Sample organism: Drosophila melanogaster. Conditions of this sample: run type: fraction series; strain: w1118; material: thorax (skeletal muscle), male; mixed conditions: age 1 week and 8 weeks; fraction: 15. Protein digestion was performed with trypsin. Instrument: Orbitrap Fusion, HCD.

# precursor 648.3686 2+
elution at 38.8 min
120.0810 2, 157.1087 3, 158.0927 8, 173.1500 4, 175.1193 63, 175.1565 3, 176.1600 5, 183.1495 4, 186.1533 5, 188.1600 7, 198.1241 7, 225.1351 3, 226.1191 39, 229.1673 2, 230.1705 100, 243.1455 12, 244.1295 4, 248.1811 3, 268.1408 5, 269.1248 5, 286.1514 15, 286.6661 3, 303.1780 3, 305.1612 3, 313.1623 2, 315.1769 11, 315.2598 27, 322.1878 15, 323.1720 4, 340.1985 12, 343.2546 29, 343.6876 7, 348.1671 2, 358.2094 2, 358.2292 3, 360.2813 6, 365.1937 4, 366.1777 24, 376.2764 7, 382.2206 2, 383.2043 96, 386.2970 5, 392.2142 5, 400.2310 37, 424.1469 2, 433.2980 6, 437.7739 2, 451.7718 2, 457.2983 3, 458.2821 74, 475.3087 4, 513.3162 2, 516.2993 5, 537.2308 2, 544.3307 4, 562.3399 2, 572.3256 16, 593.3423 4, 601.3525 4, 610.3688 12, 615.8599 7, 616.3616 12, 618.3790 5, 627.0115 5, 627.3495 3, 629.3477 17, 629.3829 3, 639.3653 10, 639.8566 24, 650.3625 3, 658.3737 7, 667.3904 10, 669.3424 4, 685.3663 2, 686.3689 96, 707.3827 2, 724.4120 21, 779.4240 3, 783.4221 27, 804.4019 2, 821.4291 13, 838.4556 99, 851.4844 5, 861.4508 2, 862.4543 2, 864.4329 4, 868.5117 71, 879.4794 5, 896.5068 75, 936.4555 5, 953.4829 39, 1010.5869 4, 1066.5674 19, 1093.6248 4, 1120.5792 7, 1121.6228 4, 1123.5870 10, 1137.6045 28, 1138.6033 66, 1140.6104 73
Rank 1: (+229.16)-LDNGGPLPQR 99%
Elemental formula: C53[13C]4H95N16[15N]O17 | Monoisotopic mass: 1294.7196 Da | Mass error: +2.3 ppm | Matched intensity: 70% | Cleavages seen: 9 of 9 | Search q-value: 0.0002 | Species: Drosophila melanogaster | Order not shown by the fragments: none
Fragment annotation: 157.1087 y1-H2O, 158.0927 y1-NH3, 175.1193 y1, 198.1241 internal-PQ-CO, 226.1191 internal-PQ, 230.1705 cleaved tag, 286.1514 y2-NH3, 303.1780 y2, 315.2598 a1, 343.2546 b1, 382.2206 y3-H2O, 383.2043 y3-NH3, 400.2310 y3, 458.2821 b2, 513.3162 y4, 544.3307 a3, 572.3256 b3, 593.3423 y5-NH3, 601.3525 a4, 610.3688 y5, 629.3477 b4, 639.3653 prec-H2O²⁺, 639.8566 prec-NH3²⁺, 650.3625 y6-NH3, 658.3737 a5, 667.3904 y6, 669.3424 b5-NH3, 686.3689 b5, 707.3827 y7-NH3, 724.4120 y7, 783.4221 b6, 821.4291 y8-NH3, 838.4556 y8, 868.5117 a7, 879.4794 b7-NH3, 896.5068 b7, 936.4555 y9-NH3, 953.4829 y9, 1093.6248 a9, 1121.6228 b9